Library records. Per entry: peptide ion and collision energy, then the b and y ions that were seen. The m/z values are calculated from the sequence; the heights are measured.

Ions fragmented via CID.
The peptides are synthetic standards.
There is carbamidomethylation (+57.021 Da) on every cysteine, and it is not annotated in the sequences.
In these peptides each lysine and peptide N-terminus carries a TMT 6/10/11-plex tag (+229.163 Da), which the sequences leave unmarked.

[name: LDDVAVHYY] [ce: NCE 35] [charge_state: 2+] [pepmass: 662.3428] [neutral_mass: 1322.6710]
<345.145, 6> <y2>
<458.281, 4> <b2>
<482.203, 18> <y3>
<490.274, 100> <b7^2>
<571.806, 54> <b8^2>
<573.308, 16> <b3>
<581.272, 11> <y4>
<652.309, 1> <y5>
<672.377, 3> <b4>
<743.414, 18> <b5>
<751.377, 7> <y6>
<842.482, 78> <b6>
<866.404, 2> <y7>
<979.541, 10> <b7>
$$$$

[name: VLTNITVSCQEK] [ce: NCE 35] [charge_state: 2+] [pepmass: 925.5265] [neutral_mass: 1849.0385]
<329.239, 26> <b1>
<376.276, 22> <y1>
<442.323, 27> <b2>
<505.318, 11> <y2>
<543.370, 22> <b3>
<633.377, 10> <y3>
<657.413, 51> <b4>
<770.497, 55> <b5>
<793.408, 19> <y4>
<871.545, 35> <b6>
<880.440, 100> <y5>
<970.613, 25> <b7>
<979.508, 32> <y6>
<1057.646, 14> <b8>
<1080.556, 87> <y7>
<1193.640, 24> <y8>
<1217.676, 4> <b9>
<1307.683, 31> <y9>
<1345.735, 5> <b10>
<1408.730, 37> <y10>
<1474.777, 19> <b11>
<1521.814, 44> <y11>
$$$$

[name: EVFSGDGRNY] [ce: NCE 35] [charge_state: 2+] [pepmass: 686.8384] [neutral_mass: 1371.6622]
<359.213, 14> <b1>
<458.281, 11> <b2>
<509.247, 93> <y4>
<539.280, 22> <b8^2>
<596.301, 34> <b9^2>
<605.350, 48> <b3>
<624.274, 1> <y5>
<692.382, 4> <b4>
<749.403, 4> <b5>
<768.327, 6> <y7>
<864.430, 100> <b6>
<915.396, 12> <y8>
<921.452, 3> <b7>
<1014.464, 13> <y9>
$$$$